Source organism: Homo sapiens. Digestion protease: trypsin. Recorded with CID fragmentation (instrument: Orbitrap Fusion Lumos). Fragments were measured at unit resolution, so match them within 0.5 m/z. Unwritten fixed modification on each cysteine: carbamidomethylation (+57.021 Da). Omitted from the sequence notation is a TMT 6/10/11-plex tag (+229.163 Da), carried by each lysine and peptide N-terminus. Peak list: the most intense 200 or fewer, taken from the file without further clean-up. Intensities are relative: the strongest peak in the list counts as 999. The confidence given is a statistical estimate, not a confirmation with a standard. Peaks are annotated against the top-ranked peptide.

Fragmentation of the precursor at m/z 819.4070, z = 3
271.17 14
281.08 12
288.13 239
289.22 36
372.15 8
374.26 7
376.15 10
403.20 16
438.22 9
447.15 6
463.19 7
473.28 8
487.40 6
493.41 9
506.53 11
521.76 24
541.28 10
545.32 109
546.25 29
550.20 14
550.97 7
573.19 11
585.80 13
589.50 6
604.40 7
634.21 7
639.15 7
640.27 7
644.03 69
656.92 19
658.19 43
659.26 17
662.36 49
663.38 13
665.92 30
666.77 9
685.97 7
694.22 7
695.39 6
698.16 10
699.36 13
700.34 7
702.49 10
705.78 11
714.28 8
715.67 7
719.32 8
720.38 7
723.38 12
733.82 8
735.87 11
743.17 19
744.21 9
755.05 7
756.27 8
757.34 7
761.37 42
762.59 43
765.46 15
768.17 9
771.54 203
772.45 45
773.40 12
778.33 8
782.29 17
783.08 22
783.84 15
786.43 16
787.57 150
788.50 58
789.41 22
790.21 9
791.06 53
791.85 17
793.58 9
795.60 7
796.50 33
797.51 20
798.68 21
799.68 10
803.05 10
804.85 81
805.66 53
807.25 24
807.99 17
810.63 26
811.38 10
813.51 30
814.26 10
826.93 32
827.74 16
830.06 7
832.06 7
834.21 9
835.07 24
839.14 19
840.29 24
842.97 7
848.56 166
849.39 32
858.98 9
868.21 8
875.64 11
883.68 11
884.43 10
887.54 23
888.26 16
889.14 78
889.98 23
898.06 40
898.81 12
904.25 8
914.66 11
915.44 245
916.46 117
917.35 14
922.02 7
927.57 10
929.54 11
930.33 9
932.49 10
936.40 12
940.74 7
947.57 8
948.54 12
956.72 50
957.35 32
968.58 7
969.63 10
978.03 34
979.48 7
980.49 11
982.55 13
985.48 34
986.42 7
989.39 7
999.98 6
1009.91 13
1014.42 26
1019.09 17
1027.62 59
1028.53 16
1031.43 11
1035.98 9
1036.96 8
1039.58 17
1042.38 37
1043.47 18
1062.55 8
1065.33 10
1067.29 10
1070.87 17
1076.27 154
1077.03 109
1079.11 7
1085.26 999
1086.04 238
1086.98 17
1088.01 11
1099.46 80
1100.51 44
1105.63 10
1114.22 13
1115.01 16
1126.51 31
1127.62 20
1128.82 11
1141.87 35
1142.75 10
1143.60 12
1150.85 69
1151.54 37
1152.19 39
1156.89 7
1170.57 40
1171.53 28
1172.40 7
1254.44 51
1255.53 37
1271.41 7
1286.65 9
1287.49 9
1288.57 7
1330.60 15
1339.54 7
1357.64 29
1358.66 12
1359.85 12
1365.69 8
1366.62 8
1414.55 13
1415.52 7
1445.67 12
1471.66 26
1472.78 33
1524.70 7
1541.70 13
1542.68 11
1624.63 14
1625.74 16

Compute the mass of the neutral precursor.
2455.199 Da, from (m/z − 1.00728) × 3.

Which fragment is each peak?
288.13 y2 +LR, 662.36 y5 +CVD, 761.37 y6 +V, 985.48 y8 +HS, 1042.38 y9 +G, 521.76 y9^2, 1099.46 y10 +G, 1170.57 y11 +A, 665.92 y12^2 +C, 771.54 y14^2 +PN, 956.72 y17^2 +LEQ, 545.32 b3 +SID, 787.57 b5 +LE, 915.44 b6 +Q, 1126.51 b8 +PN, 1357.64 b10 +CA, 1471.66 b12 +GG, 804.85 b13^2 +H, 898.06 b15^2 +SV, 978.03 b16^2 +C, 1027.62 b17^2 +V, 1085.26 b18^2 +D, 1076.27 b18-H2O^2, 848.56 y7 or b14^2, 813.51 precursor-H2O^3, 546.25 b3 iso1, 663.38 y5 iso1, 788.50 b5 iso1, 916.46 b6 iso1, 986.42 y8 iso1, 1043.47 y9 iso1, 1100.51 y10 iso1, 1127.62 b8 iso1, 1171.53 y11 iso1, 1358.66 b10 iso1

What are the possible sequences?
SIDLEQPNCAGGHSVCVDLR, 99%